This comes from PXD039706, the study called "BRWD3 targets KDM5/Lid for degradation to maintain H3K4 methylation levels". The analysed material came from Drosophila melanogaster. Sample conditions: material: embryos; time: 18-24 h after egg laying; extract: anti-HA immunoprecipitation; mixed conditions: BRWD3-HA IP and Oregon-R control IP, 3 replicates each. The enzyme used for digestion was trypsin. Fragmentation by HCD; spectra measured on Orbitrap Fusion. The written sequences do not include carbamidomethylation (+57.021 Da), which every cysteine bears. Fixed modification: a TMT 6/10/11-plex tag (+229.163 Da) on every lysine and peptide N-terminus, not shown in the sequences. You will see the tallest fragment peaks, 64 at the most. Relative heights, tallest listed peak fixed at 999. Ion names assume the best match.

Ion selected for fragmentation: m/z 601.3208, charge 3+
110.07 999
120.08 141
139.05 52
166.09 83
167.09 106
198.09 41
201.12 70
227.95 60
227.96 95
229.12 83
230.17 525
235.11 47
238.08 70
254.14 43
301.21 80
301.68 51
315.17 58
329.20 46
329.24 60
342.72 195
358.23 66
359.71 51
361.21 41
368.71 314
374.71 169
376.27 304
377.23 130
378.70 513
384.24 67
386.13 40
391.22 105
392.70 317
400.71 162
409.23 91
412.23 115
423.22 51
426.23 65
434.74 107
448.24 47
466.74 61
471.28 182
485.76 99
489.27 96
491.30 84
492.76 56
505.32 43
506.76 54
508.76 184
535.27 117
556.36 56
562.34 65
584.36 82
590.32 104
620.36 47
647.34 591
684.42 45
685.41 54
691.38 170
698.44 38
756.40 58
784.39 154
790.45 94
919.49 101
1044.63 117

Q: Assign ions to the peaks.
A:
ion	m/z
y1 +K	376.27
y2 +D	491.30
y3 +A	562.34
y4 +E	691.38
y5 +V	790.45
y6 +E	919.49
b1 +M	361.21
b2 +Q	489.27
b3 +T	590.32
b4 +G	647.34
b5 +H	784.39
b5²⁺	392.70
b7²⁺ +VE	506.76
a5	756.40
immonium H	110.07
cleaved tag	230.17

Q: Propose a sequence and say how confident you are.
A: MQTGHVEVEADK - near certain

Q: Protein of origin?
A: Aspartyl-tRNA synthetase, mitochondrial, isoform D (AspRS-m, M9PDL2), residues 545 to 556.

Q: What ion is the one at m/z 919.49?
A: The signal at m/z 919.49 is annotated y6: the last 6 residues (EVEADK), charge 1+.

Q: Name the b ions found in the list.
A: b1, b2, b3, b4, b5 and b7.

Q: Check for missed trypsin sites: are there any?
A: Missed sites: 0.